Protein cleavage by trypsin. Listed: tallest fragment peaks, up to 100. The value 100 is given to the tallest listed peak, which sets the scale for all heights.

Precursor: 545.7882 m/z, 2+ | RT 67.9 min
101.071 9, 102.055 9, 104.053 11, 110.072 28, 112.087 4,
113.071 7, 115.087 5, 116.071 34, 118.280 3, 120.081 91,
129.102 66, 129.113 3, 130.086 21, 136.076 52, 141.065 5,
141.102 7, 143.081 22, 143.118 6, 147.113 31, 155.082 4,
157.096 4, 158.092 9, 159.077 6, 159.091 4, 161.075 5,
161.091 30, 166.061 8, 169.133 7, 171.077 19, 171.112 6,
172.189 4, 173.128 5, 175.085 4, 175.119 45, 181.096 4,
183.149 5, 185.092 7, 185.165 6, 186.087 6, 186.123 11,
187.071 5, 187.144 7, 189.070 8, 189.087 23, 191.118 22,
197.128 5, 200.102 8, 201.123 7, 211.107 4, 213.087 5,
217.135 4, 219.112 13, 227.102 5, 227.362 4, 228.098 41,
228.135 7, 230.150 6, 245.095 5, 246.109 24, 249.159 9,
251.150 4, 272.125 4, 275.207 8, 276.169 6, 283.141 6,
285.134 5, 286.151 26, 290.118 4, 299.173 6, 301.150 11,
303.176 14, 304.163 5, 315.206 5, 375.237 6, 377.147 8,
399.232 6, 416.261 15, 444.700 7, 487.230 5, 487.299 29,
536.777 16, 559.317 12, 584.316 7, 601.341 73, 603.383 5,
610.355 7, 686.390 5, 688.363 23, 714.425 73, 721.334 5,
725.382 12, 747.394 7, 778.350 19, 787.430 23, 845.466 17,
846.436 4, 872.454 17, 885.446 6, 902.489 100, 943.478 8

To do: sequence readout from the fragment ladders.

The precursor at m/z 545.7882 with charge 2+ has a neutral mass of 1089.562 Da.

y fragments, read from the C-terminus, starting with one water and one proton (19.018):
y1 175.119: +156.101 = R
y2 303.176: +128.057 = Q
y3 416.261: +113.085 = L/I
y4 487.299: +71.038 = A
y5 601.341: +114.042 = N
y6 714.425: +113.084 = L/I
y7 845.466: +131.041 = M
y8 902.489: +57.023 = G
From the final y ion to the whole peptide (MH+): 188.08 = possibly G + M, or S + T (order not shown)

Take a proton (1.007) as the start and read the b series from the N-terminus:
b2 189.087: +188.080 = possibly G + M, or S + T (order not shown)
b3 246.109: +57.022 = G
b4 377.147: +131.038 = M

Reading, N- to C-terminus: [188.080 Da]GMLNALQR (unresolved stretches are given as masses). Any L could be I.

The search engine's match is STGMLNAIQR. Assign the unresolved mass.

ST weighs 188.080, for the gap of 188.080.
The whole peptide comes to 1089.560 Da, against 1089.562 measured.

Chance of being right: 0.99
Assigned peaks: {"101.071": "imm Q", "104.053": "imm M", "112.087": "imm R-17", "129.113": "imm R", "141.065": "int. TG-18", "158.092": "y1-17", "159.077": "int. TG", "161.075": "int. GM-28", "161.091": "a2", "171.077": "b2-18", "175.119": "y1", "186.087": "int. NA", "189.070": "int. GM", "189.087": "b2", "228.098": "b3-18", "228.135": "int. LN", "246.109": "b3", "286.151": "y2-17", "290.118": "int. TGM", "299.173": "int. LNA", "303.176": "y2", "377.147": "b4", "399.232": "y3-17", "416.261": "y3", "487.299": "y4", "536.777": "precursor-18^2", "584.316": "y5-17", "601.341": "y5", "714.425": "y6", "845.466": "y7", "902.489": "y8"}